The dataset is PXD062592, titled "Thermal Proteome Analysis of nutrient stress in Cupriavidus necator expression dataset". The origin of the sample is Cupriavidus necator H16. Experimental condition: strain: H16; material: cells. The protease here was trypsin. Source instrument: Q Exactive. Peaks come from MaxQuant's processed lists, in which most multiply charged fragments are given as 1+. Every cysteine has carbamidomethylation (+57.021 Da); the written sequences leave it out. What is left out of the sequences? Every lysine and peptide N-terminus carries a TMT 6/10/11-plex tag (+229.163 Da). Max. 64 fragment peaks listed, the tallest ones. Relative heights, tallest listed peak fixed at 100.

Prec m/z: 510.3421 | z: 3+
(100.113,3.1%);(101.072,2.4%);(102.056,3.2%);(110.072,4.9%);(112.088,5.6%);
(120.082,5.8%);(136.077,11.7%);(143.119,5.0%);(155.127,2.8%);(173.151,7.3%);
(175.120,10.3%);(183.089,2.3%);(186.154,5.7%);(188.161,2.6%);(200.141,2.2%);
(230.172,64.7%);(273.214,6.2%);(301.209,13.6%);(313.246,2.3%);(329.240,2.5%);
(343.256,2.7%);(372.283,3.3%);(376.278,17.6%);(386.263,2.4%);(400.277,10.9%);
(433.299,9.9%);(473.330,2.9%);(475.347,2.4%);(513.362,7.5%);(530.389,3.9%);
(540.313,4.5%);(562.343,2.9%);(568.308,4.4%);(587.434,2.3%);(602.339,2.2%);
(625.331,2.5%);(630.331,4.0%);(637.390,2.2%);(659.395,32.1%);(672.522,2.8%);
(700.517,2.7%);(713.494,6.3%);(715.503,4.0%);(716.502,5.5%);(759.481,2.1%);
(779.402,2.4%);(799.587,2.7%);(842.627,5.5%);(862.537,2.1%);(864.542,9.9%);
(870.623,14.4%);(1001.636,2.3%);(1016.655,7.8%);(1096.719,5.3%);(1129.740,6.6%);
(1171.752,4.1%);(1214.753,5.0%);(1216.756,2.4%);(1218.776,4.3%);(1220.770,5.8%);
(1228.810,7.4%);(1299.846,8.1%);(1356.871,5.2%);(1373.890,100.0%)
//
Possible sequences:
1) AVLKPEGK (0.90)
Formula: C62[13C]12H128N13[15N]3O17
Intensity explained: 43%
Bond coverage: 7 of 7
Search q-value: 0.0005
Protein match: OmpA family protein (H16_A0788, Q0KDI6)
Position in protein: 107-114
Observed mass: 1528.004 Da
Stretches of unproven order: none
Fragment assignments: 102.056 [immonium E], 230.172 [tag ion], 273.214 [a(1)], 301.209 [b(1)], 372.283 [a(2)], 376.278 [y(1)], 400.277 [b(2)], 433.299 [y(2)], 513.362 [b(3)], 562.343 [y(3)], 659.395 [y(4)], 842.627 [a(4)], 870.623 [b(4)], 1016.655 [y(5)], 1096.719 [b(6)], 1129.740 [y(6)], 1228.810 [y(7)]